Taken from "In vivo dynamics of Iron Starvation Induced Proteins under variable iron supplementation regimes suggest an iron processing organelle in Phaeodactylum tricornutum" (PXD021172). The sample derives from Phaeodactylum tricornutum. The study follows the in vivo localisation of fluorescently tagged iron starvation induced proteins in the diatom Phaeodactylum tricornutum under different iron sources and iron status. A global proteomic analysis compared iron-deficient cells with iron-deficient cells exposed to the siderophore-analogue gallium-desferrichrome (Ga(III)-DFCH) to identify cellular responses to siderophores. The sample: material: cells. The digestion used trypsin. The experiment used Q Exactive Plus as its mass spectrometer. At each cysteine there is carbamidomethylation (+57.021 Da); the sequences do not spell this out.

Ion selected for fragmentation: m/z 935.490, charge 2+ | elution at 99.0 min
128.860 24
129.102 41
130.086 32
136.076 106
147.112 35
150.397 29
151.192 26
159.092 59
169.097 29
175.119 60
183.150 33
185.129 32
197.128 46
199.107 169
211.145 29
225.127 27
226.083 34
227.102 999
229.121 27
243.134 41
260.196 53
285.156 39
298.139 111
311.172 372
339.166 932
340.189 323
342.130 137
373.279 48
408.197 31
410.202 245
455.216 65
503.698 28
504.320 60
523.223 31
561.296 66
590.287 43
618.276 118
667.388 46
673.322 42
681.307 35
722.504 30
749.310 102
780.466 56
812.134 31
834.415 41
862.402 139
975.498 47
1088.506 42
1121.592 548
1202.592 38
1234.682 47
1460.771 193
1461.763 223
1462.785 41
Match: AN[Ammonia-loss]GLAPEIPEDLYMLIK (confidence 0.70)
Measured neutral mass: 1868.965 Da
Interpreted peaks:
339.17 → b(4)
1121.59 → y(9)
311.17 → a(4)
410.20 → b(5)
1461.76 → y(12) 13C
1460.77 → y(12)
342.13 → int PED
618.28 → int PEDLY
298.14 → int APE
136.08 → imm Y
561.30 → y(9)²⁺
455.22 → int IPED
504.32 → y(4)
780.47 → y(6)
260.20 → y(2)
373.28 → y(3)
1234.68 → y(10)
667.39 → y(5)
129.10 → y(1)-H2O
681.31 → int PEIPED
147.11 → y(1)
226.08 → b(3)
130.09 → y(1)-NH3
408.20 → int LYM
523.22 → int DLYM